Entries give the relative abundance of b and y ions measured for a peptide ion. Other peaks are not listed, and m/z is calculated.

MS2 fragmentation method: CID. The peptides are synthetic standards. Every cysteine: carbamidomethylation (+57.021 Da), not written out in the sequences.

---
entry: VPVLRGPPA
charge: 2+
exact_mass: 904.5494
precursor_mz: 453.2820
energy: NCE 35
mz_values: [816.51, 806.49, 709.44, 610.37, 565.38, 497.28, 409.28, 408.76, 403.75, 360.23, 355.22, 341.18, 311.71, 197.13]
intensity_values: [300, 200, 500, 400, 200, 200, 900, 10000, 3601, 200, 200, 100, 200, 200]
label: ["b8+", "y8+", "y7+", "y6+", "b5+", "y5+", "b4+", "b8++", "y8++", "b7++", "y7++", "y4+", "b6++", "b2+"]

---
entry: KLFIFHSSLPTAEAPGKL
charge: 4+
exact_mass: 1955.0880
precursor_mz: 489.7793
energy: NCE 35
mz_values: [771.92, 736.40, 727.89, 685.39, 671.88, 649.41, 636.36, 614.35, 610.00, 609.01, 585.82, 566.31, 537.31, 514.95, 491.27, 480.77, 448.26, 442.25, 436.57, 424.58, 414.27, 393.72, 343.20, 317.22, 307.68, 260.20, 243.16, 207.64]
intensity_values: [1801, 3999, 2300, 300, 1899, 100, 1200, 1400, 300, 1100, 100, 200, 600, 10000, 600, 2200, 500, 5298, 300, 400, 8799, 200, 500, 400, 300, 100, 700, 1801]
label: ["b14++", "b13++", "y14++", "y7+", "b12++", "b5+", "b11++", "y6+", "y17+++", "b17+++", "y12++", "b16+++", "b9++", "b14+++", "b13+++", "b8++", "b12+++", "y9++", "y13+++", "b11+++", "y4+", "y8++", "y7++", "y3+", "y6++", "y2+", "y5++", "y4++"]

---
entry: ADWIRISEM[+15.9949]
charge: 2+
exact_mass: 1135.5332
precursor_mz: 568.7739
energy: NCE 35
mz_values: [971.49, 950.48, 842.45, 764.40, 755.42, 651.31, 642.34, 533.26, 495.21, 486.23, 475.74, 382.13, 373.15, 295.10, 187.07, 166.05]
intensity_values: [5400, 1200, 5801, 3601, 5000, 7598, 3899, 400, 3601, 2000, 10000, 2700, 2800, 1899, 400, 900]
label: ["b8+", "y7+", "b7+", "y6+", "b6+", "y5+", "b5+", "y8++", "y4+", "b4+", "y7++", "y3+", "b3+", "y2+", "b2+", "y1+"]

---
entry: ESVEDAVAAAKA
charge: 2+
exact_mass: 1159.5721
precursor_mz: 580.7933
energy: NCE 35
mz_values: [944.50, 943.44, 872.40, 845.44, 801.36, 730.33, 716.39, 631.26, 601.37, 560.22, 536.27, 530.33, 516.27, 472.76, 445.19, 431.26, 423.22, 360.22, 316.15, 289.19, 218.15, 217.08]
intensity_values: [3386, 5000, 1936, 4033, 1290, 2097, 4839, 645, 2419, 2903, 6772, 6289, 1290, 645, 968, 10000, 645, 3872, 484, 3708, 3386, 484]
label: ["y10+", "b10+", "b9+", "y9+", "b8+", "b7+", "y8+", "b6+", "y7+", "b5+", "b11++", "y6+", "y11++", "y10++", "b4+", "y5+", "y9++", "y4+", "b3+", "y3+", "y2+", "b2+"]

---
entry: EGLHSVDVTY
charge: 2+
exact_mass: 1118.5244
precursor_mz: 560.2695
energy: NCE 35
mz_values: [938.46, 837.41, 820.38, 738.34, 683.32, 623.31, 524.25, 497.22, 495.75, 469.73, 437.21, 419.21, 410.70, 382.20, 283.13, 187.07, 182.08]
intensity_values: [9199, 10000, 1300, 1000, 200, 900, 200, 500, 200, 7300, 500, 900, 200, 500, 8301, 100, 4500]
label: ["b9+", "b8+", "y7+", "b7+", "y6+", "b6+", "b5+", "y4+", "y9++", "b9++", "b4+", "b8++", "y7++", "y3+", "y2+", "b2+", "y1+"]

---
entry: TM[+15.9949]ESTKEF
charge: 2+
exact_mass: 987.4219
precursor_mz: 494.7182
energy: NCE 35
mz_values: [887.38, 823.35, 740.35, 694.31, 611.30, 566.21, 524.27, 465.16, 444.19, 423.22, 412.18, 378.13, 370.68, 347.66, 295.13, 249.09, 166.09]
intensity_values: [300, 4600, 10000, 1899, 3401, 800, 1000, 800, 1801, 1000, 2500, 1600, 400, 300, 700, 3101, 2100]
label: ["y7+", "b7+", "y6+", "b6+", "y5+", "b5+", "y4+", "b4+", "y7++", "y3+", "b7++", "b3+", "y6++", "b6++", "y2+", "b2+", "y1+"]